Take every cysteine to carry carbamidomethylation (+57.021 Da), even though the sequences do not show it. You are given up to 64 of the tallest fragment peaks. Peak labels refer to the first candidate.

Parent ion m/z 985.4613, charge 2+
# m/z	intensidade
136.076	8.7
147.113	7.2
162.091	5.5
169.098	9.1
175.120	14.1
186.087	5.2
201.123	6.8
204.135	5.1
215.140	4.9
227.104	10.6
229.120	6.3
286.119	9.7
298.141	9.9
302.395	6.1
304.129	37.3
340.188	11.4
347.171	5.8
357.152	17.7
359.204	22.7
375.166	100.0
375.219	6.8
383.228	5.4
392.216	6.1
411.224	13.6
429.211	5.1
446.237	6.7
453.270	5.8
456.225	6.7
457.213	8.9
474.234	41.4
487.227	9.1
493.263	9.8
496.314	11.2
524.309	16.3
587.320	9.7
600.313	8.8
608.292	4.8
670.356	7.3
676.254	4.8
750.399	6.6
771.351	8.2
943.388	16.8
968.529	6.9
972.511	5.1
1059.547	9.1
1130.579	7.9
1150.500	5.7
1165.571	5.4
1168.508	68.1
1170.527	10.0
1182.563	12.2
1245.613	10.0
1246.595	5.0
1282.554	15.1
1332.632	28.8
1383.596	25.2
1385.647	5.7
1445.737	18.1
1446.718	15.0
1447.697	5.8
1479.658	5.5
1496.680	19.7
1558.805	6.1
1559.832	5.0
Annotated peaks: 147.11: y1+ +K, 204.14: y2+ +G, 392.22: y4+ +ST, 493.26: y5+ +T, 608.29: y6+ +D, 771.35: y7+ +Y, 943.39: y9+ +GD, 1168.51: y11+ +PQ, 1282.55: y12+ +N, 1383.60: y13+ +T, 1496.68: y14+ +L, 304.13: b2+ +(ac)-FN, 375.17: b3+ +A, 474.23: b4+ +V, 587.32: b5+ +L, 1150.50: y11-H2O+, 1479.66: y14-NH3+, 286.12: b2-H2O+, 357.15: b3-H2O+, 456.23: b4-H2O+, 457.21: b4-NH3+, 670.36: b6-H2O+, 1182.56: b11-NH3+, 162.09: a1+, 347.17: a3+, 446.24: a4+, 186.09: internal NA, 215.14: internal LT, 676.25: internal PQGDYD, 136.08: imm Y
Sequence: (ac)-FNAVLTNPQGDYDTSTGK (more likely than not)
Precursor neutral mass: 1968.908 Da

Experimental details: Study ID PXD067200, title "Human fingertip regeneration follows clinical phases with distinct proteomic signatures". The sample was obtained from Homo sapiens. Sample details: material: wound fluid; clinical group: fingertip amputation wound; treatment: silicone finger cap. Proteolysis was carried out with trypsin. The instrument used was Q Exactive HF.